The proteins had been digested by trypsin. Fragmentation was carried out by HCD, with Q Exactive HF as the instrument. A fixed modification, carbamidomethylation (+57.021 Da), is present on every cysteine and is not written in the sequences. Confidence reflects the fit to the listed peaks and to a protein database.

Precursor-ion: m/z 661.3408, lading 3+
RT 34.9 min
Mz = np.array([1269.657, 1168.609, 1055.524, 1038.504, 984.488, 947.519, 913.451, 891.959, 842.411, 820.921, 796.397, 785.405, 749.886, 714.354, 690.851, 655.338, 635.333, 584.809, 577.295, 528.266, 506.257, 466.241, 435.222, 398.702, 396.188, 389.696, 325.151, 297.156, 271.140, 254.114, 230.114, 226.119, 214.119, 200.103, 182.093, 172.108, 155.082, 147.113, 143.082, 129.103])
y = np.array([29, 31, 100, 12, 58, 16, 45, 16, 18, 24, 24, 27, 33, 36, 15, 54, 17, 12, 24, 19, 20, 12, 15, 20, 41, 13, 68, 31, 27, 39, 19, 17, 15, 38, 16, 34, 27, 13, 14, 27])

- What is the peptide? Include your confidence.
  QAAAAATQTIAAAQHAASSNK - 0.99

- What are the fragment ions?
  y1-H2O (129.103), int AA (143.082), y1 (147.113), a2 (172.108), b2-H2O (182.093), b2 (200.103), int AAA (214.119), int TQ (230.114), b3-NH3 (254.114), b3 (271.140), b4-NH3 (325.151), b5-NH3 (396.188), y4 (435.222), b6-H2O (466.241), y5 (506.257), y11^2 (528.266), y6 (577.295), y12^2 (584.809), y13^2 (635.333), precursor-H2O^3 (655.338), y14-NH3^2 (690.851), y7 (714.354), y15^2 (749.886), y16^2 (785.405), b9-H2O (796.397), y17^2 (820.921), y8 (842.411), y19^2 (891.959), y9 (913.451), y10 (984.488), y11-NH3 (1038.504), y11 (1055.524), y12 (1168.609), y13 (1269.657)

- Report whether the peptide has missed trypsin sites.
  Zero.

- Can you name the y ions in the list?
  y1, y4, y5, y6, y7, y8, y9, y10, y11, y12, y13, y15, y16, y17 and y19.